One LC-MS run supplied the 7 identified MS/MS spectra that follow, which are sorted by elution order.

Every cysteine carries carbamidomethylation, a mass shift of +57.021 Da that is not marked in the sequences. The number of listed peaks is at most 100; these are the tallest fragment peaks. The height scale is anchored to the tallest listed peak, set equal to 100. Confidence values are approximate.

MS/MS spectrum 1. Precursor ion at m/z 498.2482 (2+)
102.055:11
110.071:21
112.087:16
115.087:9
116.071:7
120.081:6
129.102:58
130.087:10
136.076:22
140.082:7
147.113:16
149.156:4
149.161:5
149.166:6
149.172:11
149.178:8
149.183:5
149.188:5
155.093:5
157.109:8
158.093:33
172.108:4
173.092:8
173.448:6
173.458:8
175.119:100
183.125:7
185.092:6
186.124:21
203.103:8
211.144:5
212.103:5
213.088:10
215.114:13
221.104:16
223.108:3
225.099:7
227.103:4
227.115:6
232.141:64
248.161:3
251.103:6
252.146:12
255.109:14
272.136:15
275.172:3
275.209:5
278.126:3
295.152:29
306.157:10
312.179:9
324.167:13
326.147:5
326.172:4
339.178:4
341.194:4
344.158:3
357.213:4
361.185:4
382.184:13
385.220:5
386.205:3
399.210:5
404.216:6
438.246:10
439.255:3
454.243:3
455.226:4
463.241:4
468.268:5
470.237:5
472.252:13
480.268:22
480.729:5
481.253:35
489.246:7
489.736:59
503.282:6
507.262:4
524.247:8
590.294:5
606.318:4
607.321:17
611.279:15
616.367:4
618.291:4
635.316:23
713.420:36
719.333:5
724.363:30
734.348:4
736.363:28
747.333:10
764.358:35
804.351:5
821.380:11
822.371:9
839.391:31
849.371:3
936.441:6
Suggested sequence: RDLSYEGR
Confidence in the match: very high
Interpreted peaks:
m/z 175.119: y1
m/z 232.141: y2
m/z 361.185: y3
m/z 524.247: y4
m/z 611.279: y5
m/z 724.363: y6
m/z 839.391: y7
m/z 272.136: b2
m/z 385.220: b3
m/z 472.252: b4
m/z 635.316: b5
m/z 764.358: b6
m/z 821.380: b7
m/z 157.109: y1-H2O
m/z 158.093: y1-NH3
m/z 215.114: y2-NH3
m/z 344.158: y3-NH3
m/z 822.371: y7-NH3
m/z 255.109: b2-NH3
m/z 454.243: b4-H2O
m/z 455.226: b4-NH3
m/z 618.291: b5-NH3
m/z 747.333: b6-NH3
m/z 804.351: b7-NH3
m/z 607.321: a5
m/z 736.363: a6
m/z 489.246: precursor-H2O²⁺
m/z 489.736: precursor-NH3²⁺
m/z 223.108: SY-CO internal
m/z 251.103: SY internal
m/z 102.055: Imm-E
m/z 112.087: Imm-R-NH3
m/z 136.076: Imm-Y

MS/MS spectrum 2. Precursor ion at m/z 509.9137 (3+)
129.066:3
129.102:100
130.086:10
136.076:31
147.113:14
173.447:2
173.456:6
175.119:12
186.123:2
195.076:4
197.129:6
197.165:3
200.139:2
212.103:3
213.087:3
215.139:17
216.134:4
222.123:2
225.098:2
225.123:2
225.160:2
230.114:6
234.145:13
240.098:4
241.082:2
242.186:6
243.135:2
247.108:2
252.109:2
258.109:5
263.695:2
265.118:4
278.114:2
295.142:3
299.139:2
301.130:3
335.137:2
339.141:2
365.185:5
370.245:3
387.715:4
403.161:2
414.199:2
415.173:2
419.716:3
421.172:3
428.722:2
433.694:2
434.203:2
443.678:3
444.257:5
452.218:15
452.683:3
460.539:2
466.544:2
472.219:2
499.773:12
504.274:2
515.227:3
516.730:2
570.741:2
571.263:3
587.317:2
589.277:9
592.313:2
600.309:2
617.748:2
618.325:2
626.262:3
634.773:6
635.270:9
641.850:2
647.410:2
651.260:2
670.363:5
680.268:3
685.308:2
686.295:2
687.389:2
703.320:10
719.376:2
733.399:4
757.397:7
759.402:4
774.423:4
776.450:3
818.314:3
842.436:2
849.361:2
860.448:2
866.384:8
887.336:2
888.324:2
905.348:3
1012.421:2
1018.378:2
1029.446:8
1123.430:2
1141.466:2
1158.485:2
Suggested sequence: LKQEYYNHSMSK
Confidence in the match: very high
Interpreted peaks:
m/z 147.113: y1
m/z 234.145: y2
m/z 365.185: y3
m/z 452.218: y4
m/z 589.277: y5
m/z 295.142: y5²⁺
m/z 703.320: y6
m/z 866.384: y7
m/z 433.694: y7²⁺
m/z 1029.446: y8
m/z 515.227: y8²⁺
m/z 1158.485: y9
m/z 472.219: y11³⁺
m/z 242.186: b2
m/z 370.245: b3
m/z 129.102: y1-H2O
m/z 130.086: y1-NH3
m/z 216.134: y2-H2O
m/z 434.203: y4-H2O
m/z 571.263: y5-H2O
m/z 685.308: y6-H2O
m/z 686.295: y6-NH3
m/z 849.361: y7-NH3
m/z 1012.421: y8-NH3
m/z 1141.466: y9-NH3
m/z 570.741: y9-H2O²⁺
m/z 634.773: y10-H2O²⁺
m/z 635.270: y10-NH3²⁺
m/z 225.160: b2-NH3
m/z 339.141: NHS internal
m/z 403.161: QEY-H2O internal
m/z 415.173: YNH internal
m/z 421.172: QEY internal
m/z 136.076: Imm-Y

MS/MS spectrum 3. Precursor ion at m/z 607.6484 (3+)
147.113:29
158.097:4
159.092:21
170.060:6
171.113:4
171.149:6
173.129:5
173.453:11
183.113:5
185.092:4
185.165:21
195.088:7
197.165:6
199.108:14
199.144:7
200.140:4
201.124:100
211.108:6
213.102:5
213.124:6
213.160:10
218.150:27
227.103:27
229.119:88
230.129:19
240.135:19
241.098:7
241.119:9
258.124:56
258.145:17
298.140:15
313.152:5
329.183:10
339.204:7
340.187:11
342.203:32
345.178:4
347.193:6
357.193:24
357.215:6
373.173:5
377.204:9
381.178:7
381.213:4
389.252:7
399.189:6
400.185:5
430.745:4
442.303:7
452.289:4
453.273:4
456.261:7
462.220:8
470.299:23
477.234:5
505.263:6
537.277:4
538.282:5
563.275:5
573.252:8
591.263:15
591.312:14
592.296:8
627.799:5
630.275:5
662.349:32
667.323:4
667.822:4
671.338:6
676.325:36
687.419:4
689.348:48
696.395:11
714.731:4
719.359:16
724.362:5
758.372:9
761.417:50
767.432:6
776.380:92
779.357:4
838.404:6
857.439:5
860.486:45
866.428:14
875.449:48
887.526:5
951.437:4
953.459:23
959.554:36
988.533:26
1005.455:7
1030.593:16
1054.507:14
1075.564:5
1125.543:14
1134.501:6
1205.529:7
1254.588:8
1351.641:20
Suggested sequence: KEVLPEATSFKEDEAK
Confidence in the match: very high
Interpreted peaks:
m/z 147.113: y1
m/z 218.150: y2
m/z 347.193: y3
m/z 462.220: y4
m/z 591.263: y5
m/z 719.359: y6
m/z 866.428: y7
m/z 953.459: y8
m/z 477.234: y8²⁺
m/z 1054.507: y9
m/z 1125.543: y10
m/z 563.275: y10²⁺
m/z 1254.588: y11
m/z 627.799: y11²⁺
m/z 1351.641: y12
m/z 676.325: y12²⁺
m/z 258.145: b2
m/z 357.215: b3
m/z 470.299: b4
m/z 696.395: b6
m/z 767.432: b7
m/z 200.140: y2-H2O
m/z 201.124: y2-NH3
m/z 329.183: y3-H2O
m/z 573.252: y5-H2O
m/z 667.323: y12-H2O²⁺
m/z 838.404: y15-NH3²⁺
m/z 240.135: b2-H2O
m/z 241.119: b2-NH3
m/z 339.204: b3-H2O
m/z 340.187: b3-NH3
m/z 452.289: b4-H2O
m/z 453.273: b4-NH3
m/z 442.303: a4
m/z 298.140: PEA internal
m/z 342.203: EVL internal
m/z 373.173: KED internal
m/z 399.189: PEAT internal
m/z 667.822: y12-H2O²⁺ isotope

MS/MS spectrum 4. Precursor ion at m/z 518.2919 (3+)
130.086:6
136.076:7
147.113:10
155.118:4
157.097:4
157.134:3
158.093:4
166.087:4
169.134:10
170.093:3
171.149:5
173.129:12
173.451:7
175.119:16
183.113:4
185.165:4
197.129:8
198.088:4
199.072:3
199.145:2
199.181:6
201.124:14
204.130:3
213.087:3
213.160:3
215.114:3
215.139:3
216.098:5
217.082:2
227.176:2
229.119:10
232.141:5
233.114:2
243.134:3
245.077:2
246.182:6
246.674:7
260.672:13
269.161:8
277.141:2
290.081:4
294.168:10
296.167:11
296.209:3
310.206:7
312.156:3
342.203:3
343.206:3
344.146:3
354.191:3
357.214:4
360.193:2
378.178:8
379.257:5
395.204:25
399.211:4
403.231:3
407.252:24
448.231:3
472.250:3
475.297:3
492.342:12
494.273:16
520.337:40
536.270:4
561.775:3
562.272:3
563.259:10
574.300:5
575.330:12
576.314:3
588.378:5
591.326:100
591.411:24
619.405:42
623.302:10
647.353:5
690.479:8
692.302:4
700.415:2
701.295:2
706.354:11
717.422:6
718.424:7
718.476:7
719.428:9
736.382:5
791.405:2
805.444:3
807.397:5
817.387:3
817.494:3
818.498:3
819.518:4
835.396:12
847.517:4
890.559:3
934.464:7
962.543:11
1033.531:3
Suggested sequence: RHILVVEDPVYGR
Confidence in the match: very high
Interpreted peaks:
m/z 175.119: y1
m/z 232.141: y2
m/z 395.204: y3
m/z 494.273: y4
m/z 591.326: y5
m/z 296.167: y5²⁺
m/z 706.354: y6
m/z 835.396: y7
m/z 934.464: y8
m/z 1033.531: y9
m/z 294.168: b2
m/z 407.252: b3
m/z 204.130: b3²⁺
m/z 520.337: b4
m/z 260.672: b4²⁺
m/z 619.405: b5
m/z 310.206: b5²⁺
m/z 718.476: b6
m/z 847.517: b7
m/z 962.543: b8
m/z 158.093: y1-NH3
m/z 215.114: y2-NH3
m/z 378.178: y3-NH3
m/z 574.300: y5-NH3
m/z 817.387: y7-H2O
m/z 277.141: b2-NH3
m/z 379.257: a3
m/z 492.342: a4
m/z 591.411: a5
m/z 690.479: a6
m/z 819.518: a7
m/z 169.134: PV-CO internal
m/z 171.149: VV-CO internal
m/z 185.165: LV-CO internal
m/z 197.129: PV internal
m/z 199.145: VV internal
m/z 199.181: IL-CO internal
m/z 201.124: VE-CO internal
m/z 213.087: DP internal
m/z 213.160: LV internal
m/z 217.082: ED-CO internal
m/z 227.176: IL internal
m/z 229.119: VE internal
m/z 245.077: ED internal
m/z 312.156: DPV internal
m/z 344.146: VED internal
m/z 360.193: PVY internal
m/z 136.076: Imm-Y

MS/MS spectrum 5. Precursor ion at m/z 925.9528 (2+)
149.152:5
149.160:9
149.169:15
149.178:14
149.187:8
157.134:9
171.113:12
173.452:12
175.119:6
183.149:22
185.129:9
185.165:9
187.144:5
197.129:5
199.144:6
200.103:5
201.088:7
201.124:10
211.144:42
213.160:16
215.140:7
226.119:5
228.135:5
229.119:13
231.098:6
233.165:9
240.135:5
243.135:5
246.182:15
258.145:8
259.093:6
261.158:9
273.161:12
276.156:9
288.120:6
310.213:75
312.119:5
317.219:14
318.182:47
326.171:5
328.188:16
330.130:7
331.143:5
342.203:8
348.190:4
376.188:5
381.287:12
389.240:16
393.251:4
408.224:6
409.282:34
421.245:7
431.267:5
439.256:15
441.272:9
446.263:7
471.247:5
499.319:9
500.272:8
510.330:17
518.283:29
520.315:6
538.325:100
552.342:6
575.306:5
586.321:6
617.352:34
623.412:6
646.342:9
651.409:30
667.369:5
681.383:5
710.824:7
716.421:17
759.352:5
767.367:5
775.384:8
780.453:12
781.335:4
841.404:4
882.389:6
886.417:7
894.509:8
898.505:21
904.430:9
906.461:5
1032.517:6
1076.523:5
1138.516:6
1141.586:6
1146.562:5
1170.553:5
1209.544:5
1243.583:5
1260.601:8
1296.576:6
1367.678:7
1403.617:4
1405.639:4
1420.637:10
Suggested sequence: GLFLCNNKEEAEEAVK
Confidence in the match: very high
Interpreted peaks:
m/z 246.182: y2
m/z 317.219: y3
m/z 446.263: y4
m/z 575.306: y5
m/z 646.342: y6
m/z 775.384: y7
m/z 904.430: y8
m/z 1032.517: y9
m/z 1146.562: y10
m/z 1260.601: y11
m/z 1420.637: y12
m/z 710.824: y12²⁺
m/z 767.367: y13²⁺
m/z 171.113: b2
m/z 318.182: b3
m/z 431.267: b4
m/z 1076.523: b9
m/z 1405.639: b12
m/z 886.417: y8-H2O
m/z 1243.583: y11-NH3
m/z 1403.617: y12-NH3

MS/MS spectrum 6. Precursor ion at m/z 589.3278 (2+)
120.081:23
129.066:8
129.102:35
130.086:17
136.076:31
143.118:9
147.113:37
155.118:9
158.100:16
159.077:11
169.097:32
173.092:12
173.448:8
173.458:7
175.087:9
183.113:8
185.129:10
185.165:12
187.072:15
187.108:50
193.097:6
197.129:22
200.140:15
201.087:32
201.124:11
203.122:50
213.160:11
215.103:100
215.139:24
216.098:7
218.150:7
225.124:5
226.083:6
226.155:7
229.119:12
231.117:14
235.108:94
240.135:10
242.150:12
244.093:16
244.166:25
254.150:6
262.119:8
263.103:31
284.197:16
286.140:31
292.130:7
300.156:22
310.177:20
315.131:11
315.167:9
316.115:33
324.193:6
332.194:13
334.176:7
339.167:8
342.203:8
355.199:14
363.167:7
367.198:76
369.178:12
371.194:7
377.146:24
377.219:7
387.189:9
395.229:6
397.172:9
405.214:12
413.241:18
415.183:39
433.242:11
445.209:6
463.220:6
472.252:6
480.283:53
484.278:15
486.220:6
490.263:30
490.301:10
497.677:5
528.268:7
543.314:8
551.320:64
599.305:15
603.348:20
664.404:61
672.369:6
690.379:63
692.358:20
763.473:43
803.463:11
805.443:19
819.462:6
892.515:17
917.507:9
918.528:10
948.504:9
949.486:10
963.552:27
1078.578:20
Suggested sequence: VDAEVIAIGYK
Confidence in the match: very high
Interpreted peaks:
m/z 147.113: y1
m/z 310.177: y2
m/z 367.198: y3
m/z 480.283: y4
m/z 551.320: y5
m/z 664.404: y6
m/z 763.473: y7
m/z 892.515: y8
m/z 963.552: y9
m/z 1078.578: y10
m/z 215.103: b2
m/z 286.140: b3
m/z 415.183: b4
m/z 129.102: y1-H2O
m/z 130.086: y1-NH3
m/z 324.193: y6-NH3²⁺
m/z 397.172: b4-H2O
m/z 187.108: a2
m/z 387.189: a4
m/z 242.150: AIG internal
m/z 284.197: VIA internal
m/z 300.156: AEV internal
m/z 316.115: DAE internal
m/z 334.176: IGY internal
m/z 342.203: EVI internal
m/z 405.214: AIGY internal
m/z 413.241: AEVI internal
m/z 136.076: Imm-Y
Apparently also in the isolation window: DFNISLGTNAK (2+, m/z 590.31): y2 218.150, b2 263.103, y3 332.194, b3 377.146, y4 433.242, y5 490.263, y6 603.348, y7 690.379, y8 803.463, y9 917.507

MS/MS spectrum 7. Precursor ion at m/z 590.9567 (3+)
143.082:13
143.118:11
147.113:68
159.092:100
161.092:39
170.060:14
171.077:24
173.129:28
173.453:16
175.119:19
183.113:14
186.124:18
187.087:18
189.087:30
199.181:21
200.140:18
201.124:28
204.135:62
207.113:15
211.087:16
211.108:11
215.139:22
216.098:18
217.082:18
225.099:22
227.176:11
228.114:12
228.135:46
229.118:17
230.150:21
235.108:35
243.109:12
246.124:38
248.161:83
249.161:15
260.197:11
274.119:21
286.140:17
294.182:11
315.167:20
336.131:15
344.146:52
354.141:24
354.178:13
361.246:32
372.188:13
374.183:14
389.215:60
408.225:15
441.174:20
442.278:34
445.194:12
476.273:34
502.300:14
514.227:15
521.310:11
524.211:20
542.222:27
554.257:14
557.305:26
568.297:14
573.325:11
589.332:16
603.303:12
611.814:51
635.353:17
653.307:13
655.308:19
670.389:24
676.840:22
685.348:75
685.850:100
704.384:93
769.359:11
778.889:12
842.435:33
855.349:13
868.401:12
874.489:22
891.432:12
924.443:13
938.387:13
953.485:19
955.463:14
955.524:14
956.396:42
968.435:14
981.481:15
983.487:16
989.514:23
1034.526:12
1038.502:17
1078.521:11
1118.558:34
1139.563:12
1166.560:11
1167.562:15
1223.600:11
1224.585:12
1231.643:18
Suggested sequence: AGSWFSFRDQSIGQGK
Confidence in the match: very high
Interpreted peaks:
m/z 147.113: y1
m/z 204.135: y2
m/z 389.215: y4
m/z 502.300: y5
m/z 589.332: y6
m/z 568.297: y10²⁺
m/z 611.814: y11²⁺
m/z 685.348: y12²⁺
m/z 216.098: b3
m/z 186.124: y2-H2O
m/z 315.167: y3-NH3
m/z 372.188: y4-NH3
m/z 1118.558: y10-NH3
m/z 603.303: y11-NH3²⁺
m/z 676.840: y12-NH3²⁺
m/z 243.109: GQG internal
m/z 159.092: Imm-W
m/z 685.850: y12²⁺ isotope
Apparently also in the isolation window: TSESHIEDGIIDDITK (3+, m/z 591.63): b2 189.087, y2 248.161, y3 361.246, y4 476.273, b5 542.222, b6 655.308, y6 704.384, y8 874.489, b9 956.396, y9 989.514, y11 1231.643

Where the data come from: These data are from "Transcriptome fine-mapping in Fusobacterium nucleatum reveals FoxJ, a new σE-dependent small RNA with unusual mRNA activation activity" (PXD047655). Derived from Fusobacterium nucleatum subsp. nucleatum ATCC 23726. Recorded for this sample: strain: ATCC 23726; material: cells; genome: NZ_CP028109.1. Proteolytic enzyme: trypsin. Instrument: Orbitrap Fusion; fragmentation: HCD.